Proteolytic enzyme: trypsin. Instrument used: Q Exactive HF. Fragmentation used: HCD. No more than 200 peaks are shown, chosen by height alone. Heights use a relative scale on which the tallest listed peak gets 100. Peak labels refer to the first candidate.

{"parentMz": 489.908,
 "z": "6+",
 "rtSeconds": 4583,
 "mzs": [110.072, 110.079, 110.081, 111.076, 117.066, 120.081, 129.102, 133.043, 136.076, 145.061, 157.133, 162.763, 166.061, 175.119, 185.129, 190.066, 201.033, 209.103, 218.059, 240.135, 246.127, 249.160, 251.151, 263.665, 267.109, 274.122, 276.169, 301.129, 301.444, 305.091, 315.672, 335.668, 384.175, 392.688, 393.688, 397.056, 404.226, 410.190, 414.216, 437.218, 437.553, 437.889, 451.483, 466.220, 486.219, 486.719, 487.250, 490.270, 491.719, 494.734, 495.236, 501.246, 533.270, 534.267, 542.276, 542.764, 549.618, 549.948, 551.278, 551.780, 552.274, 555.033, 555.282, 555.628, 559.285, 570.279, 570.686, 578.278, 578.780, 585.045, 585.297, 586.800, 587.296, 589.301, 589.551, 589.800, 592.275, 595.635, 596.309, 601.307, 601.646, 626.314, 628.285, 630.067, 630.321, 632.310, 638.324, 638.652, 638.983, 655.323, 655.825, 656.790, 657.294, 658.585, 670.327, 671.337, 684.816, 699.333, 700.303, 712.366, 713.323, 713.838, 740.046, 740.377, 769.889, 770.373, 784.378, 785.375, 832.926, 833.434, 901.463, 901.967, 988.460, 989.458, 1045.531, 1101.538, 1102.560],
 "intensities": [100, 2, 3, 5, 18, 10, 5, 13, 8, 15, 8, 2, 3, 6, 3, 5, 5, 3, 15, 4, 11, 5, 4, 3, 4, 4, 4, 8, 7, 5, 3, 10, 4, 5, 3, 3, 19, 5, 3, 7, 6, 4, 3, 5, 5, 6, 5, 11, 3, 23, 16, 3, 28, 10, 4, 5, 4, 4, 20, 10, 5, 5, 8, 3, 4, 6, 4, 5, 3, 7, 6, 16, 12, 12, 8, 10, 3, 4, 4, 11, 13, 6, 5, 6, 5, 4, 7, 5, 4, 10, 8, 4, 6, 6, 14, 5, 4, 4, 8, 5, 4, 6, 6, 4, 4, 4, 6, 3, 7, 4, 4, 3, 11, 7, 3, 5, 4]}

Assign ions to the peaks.
ion	m/z
y1 +R	175.12
y2 +T	276.17
y3 +Q	404.23
y4 +E	533.27
y5 +H	670.33
y5^2	335.67
y6 +N	784.38
y6^2	392.69
y7^2 +F	466.22
y8 +G	988.46
y8^2	494.73
y9 +L	1101.54
y9^2	551.28
y10^2 +A	586.80
y11^2 +H	655.32
y11^3	437.22
y14^2 +ELL	832.93
y14^3	555.63
y15^2 +H	901.46
y15^3	601.31
b2 +SG	145.06
b3 +C(+57.02)	305.09
b12^2	700.30
y6-NH3^2	384.18
y8-NH3^2	486.22
y9-H2O^2	542.28
y9-NH3^2	542.76
y10-NH3^2	578.28
a2	117.07
internal AL-CO	157.13
internal AL	185.13
internal GC(+57.02)-CO	190.07
internal HA	209.10
internal GC(+57.02)	218.06
internal C(+57.02)L-CO	246.13
internal LH	251.15
internal HE	267.11
internal C(+57.02)L	274.12
internal YH	301.13
internal LYH	414.22
internal LYHS	501.25
immonium H	110.07
immonium F	120.08
immonium C(cam)	133.04
immonium Y	136.08
immonium H 13C	111.08
y11^3 13C	437.55
y11^3 13C2	437.89
y8-NH3^2 13C	486.72
y8^2 13C	495.24
y9^2 13C	551.78
y10-NH3^2 13C	578.78
y10^2 13C	587.30
y15^3 13C	601.65
y11^2 13C	655.83
y5 13C	671.34
y6 13C	785.38
y14^2 13C	833.43
y15^2 13C	901.97
y8 13C	989.46

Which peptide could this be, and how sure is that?
* SGC(+57.02)LYHSTVQHELLHALGFNHEQTR 99%

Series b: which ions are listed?
b2, b3 and b12.

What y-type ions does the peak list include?
y1, y2, y3, y4, y5, y6, y7, y8, y9, y10, y11, y14 and y15.

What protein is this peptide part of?
Metalloendopeptidase (c6ast4, Q4QRC8), residues 156 to 180 (not unique: other genes encoding it, 1).

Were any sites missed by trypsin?
The peptide contains none.